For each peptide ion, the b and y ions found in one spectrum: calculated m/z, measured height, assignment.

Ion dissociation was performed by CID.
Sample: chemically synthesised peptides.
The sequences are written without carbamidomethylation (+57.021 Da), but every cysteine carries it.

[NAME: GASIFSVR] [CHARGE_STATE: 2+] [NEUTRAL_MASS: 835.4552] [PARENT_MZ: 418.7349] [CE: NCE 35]
129.066[2] <b2>
175.119[3] <y1>
216.098[6] <b3>
254.648[1] <y4^2>
274.187[6] <y2>
311.190[32] <y5^2>
329.182[29] <b4>
354.706[22] <y6^2>
361.219[21] <y3>
390.224[1] <y7^2>
476.250[12] <b5>
508.288[100] <y4>
563.282[4] <b6>
621.372[12] <y5>
662.351[3] <b7>
708.404[21] <y6>

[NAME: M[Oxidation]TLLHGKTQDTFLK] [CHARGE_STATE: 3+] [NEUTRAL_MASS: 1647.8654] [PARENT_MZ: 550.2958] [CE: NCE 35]
204.136[1] <y3^2>
249.090[18] <b2>
260.197[5] <y2>
312.174[4] <y5^2>
335.173[2] <b6^2>
362.174[10] <b3>
376.203[4] <y6^2>
399.221[8] <b7^2>
407.265[5] <y3>
426.727[12] <y7^2>
449.744[9] <b8^2>
475.258[10] <b4>
508.313[94] <y4>
513.774[19] <b9^2>
519.285[67] <y9^2>
571.287[17] <b10^2>
587.814[54] <y10^2>
612.317[13] <b5>
621.811[2] <b11^2>
623.340[16] <y5>
644.356[87] <y11^2>
669.339[6] <b6>
695.345[15] <b12^2>
700.898[100] <y12^2>
751.398[57] <y6>
751.422[57] <y13^2>
751.887[57] <b13^2>
797.434[12] <b7>
852.446[19] <y7>
898.482[3] <b8>
980.541[2] <y8>
1026.540[1] <b9>
1037.563[4] <y9>
1141.567[1] <b10>
1174.621[1] <y10>
1242.615[1] <b11>

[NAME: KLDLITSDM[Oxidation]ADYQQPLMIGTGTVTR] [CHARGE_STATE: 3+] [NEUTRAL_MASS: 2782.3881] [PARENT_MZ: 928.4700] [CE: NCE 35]
267.156[1] <y5^2>
276.167[1] <y2>
292.194[1] <b5^2>
346.190[1] <y7^2>
357.213[4] <b3>
375.235[4] <y3>
386.234[1] <b7^2>
468.253[3] <y9^2>
470.297[6] <b4>
476.283[6] <y4>
517.265[2] <b9^2>
533.304[18] <y5>
573.321[33] <y11^2>
583.381[17] <b5>
610.297[4] <b11^2>
634.352[14] <y6>
637.350[10] <y12^2>
684.429[10] <b6>
691.373[96] <y7>
701.380[8] <y13^2>
755.858[17] <b13^2>
771.461[10] <b7>
782.911[11] <y14^2>
804.457[47] <y8>
819.888[92] <b14^2>
840.425[7] <y15^2>
868.414[14] <b15^2>
886.488[17] <b8>
935.498[23] <y9>
949.461[3] <y17^2>
990.476[23] <b17^2>
1033.523[10] <b9>
1047.018[76] <b18^2>
1048.582[26] <y10>
1050.490[5] <y19^2>
1075.529[16] <b19^2>
1101.014[16] <y20^2>
1104.561[12] <b10>
1126.053[17] <b20^2>
1145.635[100] <y11>
1154.564[13] <b21^2>
1157.556[7] <y21^2>
1205.087[5] <b22^2>
1219.588[14] <b11>
1254.622[10] <b23^2>
1271.612[6] <y23^2>
1273.693[19] <y12>
1305.146[6] <b24^2>
1328.154[6] <y24^2>
1382.651[11] <b12>
1401.752[3] <y13>
1510.709[12] <b13>
1564.815[1] <y14>
1638.768[20] <b14>
1679.842[1] <y15>
1735.821[1] <b15>
1750.879[1] <y16>
1848.905[1] <b16>

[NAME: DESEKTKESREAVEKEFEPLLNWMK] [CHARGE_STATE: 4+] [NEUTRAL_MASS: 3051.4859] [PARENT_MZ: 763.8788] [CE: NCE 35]
245.077[4] <b2>
273.468[1] <b7^3>
278.153[2] <y2>
295.127[1] <b5^2>
316.482[2] <b8^3>
332.109[2] <b3>
345.493[1] <b9^3>
346.183[1] <y5^2>
440.541[1] <b11^3>
451.252[14] <y7^2>
461.151[3] <b4>
464.220[3] <b12^3>
464.233[3] <y3>
474.219[2] <b8^2>
478.920[2] <y11^3>
497.242[2] <b13^3>
515.773[2] <y8^2>
540.257[1] <b14^3>
578.276[9] <y4>
578.636[9] <y14^3>
589.246[5] <b5>
589.307[5] <y9^2>
621.650[4] <y15^3>
625.969[16] <b16^3>
653.829[4] <y10^2>
660.307[8] <b11^2>
673.684[10] <y16^3>
690.294[8] <b6>
691.360[22] <y5>
702.694[54] <y17^3>
745.360[32] <b13^2>
745.709[32] <y18^3>
750.357[17] <b19^3>
782.397[8] <y12^2>
788.052[12] <b20^3>
788.407[12] <y19^3>
804.444[10] <y6>
809.881[19] <b14^2>
818.389[15] <b7>
822.090[18] <y20^3>
863.761[9] <b22^3>
867.450[6] <y14^2>
873.929[18] <b15^2>
901.496[100] <y7>
907.802[8] <y22^3>
925.787[4] <b23^3>
931.971[10] <y15^2>
936.813[14] <y23^3>
938.450[25] <b16^2>
947.432[16] <b8>
969.467[8] <b24^3>
979.827[4] <y24^3>
1010.022[3] <y16^2>
1011.984[7] <b17^2>
1030.539[15] <y8>
1034.464[2] <b9>
1053.538[5] <y17^2>
1076.506[31] <b18^2>
1125.032[2] <b19^2>
1177.607[9] <y9>
1181.574[2] <b20^2>
1190.565[1] <b10>
1232.631[1] <y20^2>
1238.116[1] <b21^2>
1295.138[3] <b22^2>
1296.678[2] <y21^2>
1306.650[2] <y10>
1319.607[1] <b11>
1390.645[1] <b12>
1404.715[1] <y23^2>
1434.745[1] <y11>
1453.698[1] <b24^2>
1489.713[1] <b13>
1563.788[1] <y12>
1618.755[1] <b14>

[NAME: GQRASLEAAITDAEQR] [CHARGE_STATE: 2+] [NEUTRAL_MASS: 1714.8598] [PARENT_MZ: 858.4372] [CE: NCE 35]
303.178[21] <y2>
342.188[3] <b3>
407.214[1] <b8^2>
413.226[1] <b4>
432.220[1] <y3>
442.733[1] <b9^2>
452.230[1] <y8^2>
499.275[1] <b10^2>
500.258[1] <b5>
503.257[63] <y4>
552.270[1] <y10^2>
607.312[1] <b12^2>
613.342[3] <b6>
618.284[3] <y5>
642.831[1] <b13^2>
687.847[1] <y13^2>
707.352[1] <b14^2>
719.332[8] <y6>
742.384[20] <b7>
765.897[4] <y14^2>
771.381[1] <b15^2>
813.421[4] <b8>
829.926[3] <y15^2>
832.416[10] <y7>
884.458[7] <b9>
903.453[8] <y8>
974.490[28] <y9>
997.543[10] <b10>
1098.590[4] <b11>
1103.533[9] <y10>
1213.617[100] <b12>
1216.617[5] <y11>
1284.654[5] <b13>
1303.649[6] <y12>
1374.686[11] <y13>
1413.697[37] <b14>
1530.787[1] <y14>
1541.755[7] <b15>

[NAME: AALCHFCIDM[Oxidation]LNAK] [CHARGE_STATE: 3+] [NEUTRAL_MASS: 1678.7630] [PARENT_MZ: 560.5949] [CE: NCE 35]
218.150[2] <y2>
223.142[1] <y4^2>
256.166[2] <b3>
277.131[1] <b5^2>
332.193[27] <y3>
350.665[1] <b6^2>
354.173[4] <y6^2>
410.715[3] <y7^2>
430.681[6] <b7^2>
445.277[39] <y4>
487.223[6] <b8^2>
490.731[1] <y8^2>
553.255[3] <b5>
592.312[5] <y5>
618.254[3] <b10^2>
632.794[11] <y10^2>
674.796[3] <b11^2>
700.324[2] <b6>
707.339[14] <y6>
712.810[26] <y11^2>
731.817[2] <b12^2>
767.336[3] <b13^2>
769.352[100] <y12^2>
804.870[6] <y13^2>
820.423[6] <y7>
860.354[7] <b7>
973.438[7] <b8>
980.454[1] <y8>
1088.465[1] <b9>
1127.522[1] <y9>
1264.581[1] <y10>